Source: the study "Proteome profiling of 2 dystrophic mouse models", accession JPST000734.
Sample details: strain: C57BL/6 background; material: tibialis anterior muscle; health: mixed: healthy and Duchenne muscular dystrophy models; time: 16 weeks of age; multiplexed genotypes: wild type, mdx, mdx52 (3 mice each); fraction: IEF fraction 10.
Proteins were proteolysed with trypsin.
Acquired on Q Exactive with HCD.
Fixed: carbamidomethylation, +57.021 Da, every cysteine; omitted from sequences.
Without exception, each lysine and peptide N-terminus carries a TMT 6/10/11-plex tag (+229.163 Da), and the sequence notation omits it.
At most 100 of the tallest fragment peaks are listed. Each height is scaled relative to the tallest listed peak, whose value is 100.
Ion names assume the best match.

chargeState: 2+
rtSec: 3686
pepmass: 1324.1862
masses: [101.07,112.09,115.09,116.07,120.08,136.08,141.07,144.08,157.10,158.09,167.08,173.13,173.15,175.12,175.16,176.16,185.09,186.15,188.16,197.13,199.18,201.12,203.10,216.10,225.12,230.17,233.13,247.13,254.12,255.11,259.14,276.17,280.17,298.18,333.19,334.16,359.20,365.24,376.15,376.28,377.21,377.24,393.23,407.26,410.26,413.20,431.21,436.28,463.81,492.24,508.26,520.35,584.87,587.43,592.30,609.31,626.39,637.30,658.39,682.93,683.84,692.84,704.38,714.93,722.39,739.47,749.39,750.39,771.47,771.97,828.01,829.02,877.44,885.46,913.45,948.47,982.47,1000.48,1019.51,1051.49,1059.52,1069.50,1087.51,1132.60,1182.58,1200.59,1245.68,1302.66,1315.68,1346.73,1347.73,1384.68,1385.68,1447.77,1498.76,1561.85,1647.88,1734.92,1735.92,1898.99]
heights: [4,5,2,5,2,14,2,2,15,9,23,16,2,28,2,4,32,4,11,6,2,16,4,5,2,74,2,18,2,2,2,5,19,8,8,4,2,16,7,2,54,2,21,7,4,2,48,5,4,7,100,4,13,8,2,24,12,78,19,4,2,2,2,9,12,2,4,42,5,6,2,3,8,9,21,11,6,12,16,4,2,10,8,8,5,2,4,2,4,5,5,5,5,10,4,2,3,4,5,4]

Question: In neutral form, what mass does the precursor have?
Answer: 2646.358 Da, i.e. (m/z − 1.00728) × 2.

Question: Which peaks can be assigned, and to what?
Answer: 101.07 Imm-Q; 112.09 Imm-R-NH3; 136.08 Imm-Y; 158.09 y1-NH3; 173.13 SL-CO internal; 175.12 y1; 185.09 TT-H2O internal; 201.12 SL internal; 203.10 TT internal; 216.10 SQ internal; 230.17 whole tag; 259.14 y2-NH3; 276.17 y2; 359.20 y3-H2O; 365.24 a1; 377.21 y3; 393.23 b1; 431.21 LDTT internal; 492.24 y4; 508.26 b2; 609.31 a3; 637.30 b3; 722.39 a4; 750.39 b4; 877.44 y8; 885.46 a5; 913.45 b5; 948.47 y9; 982.47 b6-H2O; 1000.48 b6; 1019.51 y10; 1059.52 a7; 1069.50 b7-H2O; 1087.51 b7; 1132.60 y11; 1182.58 b8-H2O; 1200.59 b8; 1245.68 y12; 1315.68 parent-NH3^2; 1346.73 y13; 1347.73 y13 M+1; 1384.68 b10-H2O; 1385.68 b10-H2O M+1; 1447.77 y14; 1647.88 y16; 1734.92 y17; 1735.92 y17 M+1

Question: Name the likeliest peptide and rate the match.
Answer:
  YDELYSSLTTLLAAGSQLDTTR	99%

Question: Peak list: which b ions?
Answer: b1, b2, b3, b4, b5, b6, b7 and b8.

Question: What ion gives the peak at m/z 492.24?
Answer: Ion: y4. m/z: 492.24. Corresponds to the last 4 residues (DTTR), charge 1+.